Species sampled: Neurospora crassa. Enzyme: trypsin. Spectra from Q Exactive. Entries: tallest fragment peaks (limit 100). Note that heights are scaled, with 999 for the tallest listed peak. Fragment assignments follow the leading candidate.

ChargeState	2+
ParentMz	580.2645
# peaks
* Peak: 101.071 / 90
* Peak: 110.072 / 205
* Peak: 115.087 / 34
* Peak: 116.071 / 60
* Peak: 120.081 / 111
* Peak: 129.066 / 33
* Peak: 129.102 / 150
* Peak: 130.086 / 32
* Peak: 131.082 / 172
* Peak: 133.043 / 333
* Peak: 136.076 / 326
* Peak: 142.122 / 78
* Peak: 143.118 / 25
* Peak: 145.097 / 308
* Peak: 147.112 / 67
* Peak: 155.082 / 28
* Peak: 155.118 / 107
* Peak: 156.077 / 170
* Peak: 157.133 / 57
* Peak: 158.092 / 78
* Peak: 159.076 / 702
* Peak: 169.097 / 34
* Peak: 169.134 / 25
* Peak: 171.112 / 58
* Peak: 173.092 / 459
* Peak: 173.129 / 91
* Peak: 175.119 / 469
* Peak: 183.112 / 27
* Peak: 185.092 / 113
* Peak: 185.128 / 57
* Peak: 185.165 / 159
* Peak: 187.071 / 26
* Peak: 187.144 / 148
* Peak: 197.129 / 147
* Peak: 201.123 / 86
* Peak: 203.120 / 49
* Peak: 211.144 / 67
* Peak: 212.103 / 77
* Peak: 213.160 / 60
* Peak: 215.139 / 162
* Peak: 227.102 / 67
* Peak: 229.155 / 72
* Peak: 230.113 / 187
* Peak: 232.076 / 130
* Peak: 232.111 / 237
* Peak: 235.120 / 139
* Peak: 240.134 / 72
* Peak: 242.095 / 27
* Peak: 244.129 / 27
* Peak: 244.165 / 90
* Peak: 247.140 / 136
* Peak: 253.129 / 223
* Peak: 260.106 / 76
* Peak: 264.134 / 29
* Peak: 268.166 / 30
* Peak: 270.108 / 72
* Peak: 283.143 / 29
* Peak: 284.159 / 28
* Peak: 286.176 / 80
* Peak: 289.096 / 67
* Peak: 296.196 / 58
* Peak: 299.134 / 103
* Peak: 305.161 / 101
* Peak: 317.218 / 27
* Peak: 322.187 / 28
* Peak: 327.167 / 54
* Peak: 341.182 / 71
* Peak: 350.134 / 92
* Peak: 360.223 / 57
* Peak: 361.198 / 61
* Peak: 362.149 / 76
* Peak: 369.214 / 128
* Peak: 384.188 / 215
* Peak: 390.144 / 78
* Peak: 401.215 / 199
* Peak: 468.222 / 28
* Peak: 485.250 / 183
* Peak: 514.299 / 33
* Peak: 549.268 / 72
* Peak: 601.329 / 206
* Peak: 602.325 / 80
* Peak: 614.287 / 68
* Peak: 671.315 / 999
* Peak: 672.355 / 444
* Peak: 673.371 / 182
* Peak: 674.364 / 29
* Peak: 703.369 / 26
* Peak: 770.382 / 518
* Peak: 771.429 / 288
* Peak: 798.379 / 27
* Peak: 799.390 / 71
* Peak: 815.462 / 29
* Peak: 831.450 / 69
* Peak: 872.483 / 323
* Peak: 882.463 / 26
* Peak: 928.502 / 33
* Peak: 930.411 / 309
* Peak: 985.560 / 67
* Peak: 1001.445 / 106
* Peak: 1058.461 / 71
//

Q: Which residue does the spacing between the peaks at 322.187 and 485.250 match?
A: Gap 163.063: tyrosine (Y), residue mass 163.063.

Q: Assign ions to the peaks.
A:
ion	m/z
y1 +R	175.119
y2 +F	322.187
y3 +Y	485.250
y4 +E	614.287
y5 +G	671.315
y6 +V	770.382
y7 +C(cam)	930.411
y8 +A	1001.445
y9 +G	1058.461
b2 +TG	159.076
b3 +A	230.113
b4 +C(cam)	390.144
y1-NH3	158.092
y2-NH3	305.161
y3-NH3	468.222
b3-H2O	212.103
a2	131.082
a4	362.149
internal-GAC(cam)	289.096
internal-GEY	350.134
immonium F	120.081
immonium C(cam)	133.043
immonium Y	136.076

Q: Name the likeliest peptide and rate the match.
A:
  TGAC(cam)VGEYFR	confident

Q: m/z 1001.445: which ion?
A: It is y8 at m/z 1001.445: the last 8 residues (ACVGEYFR), charge 1+.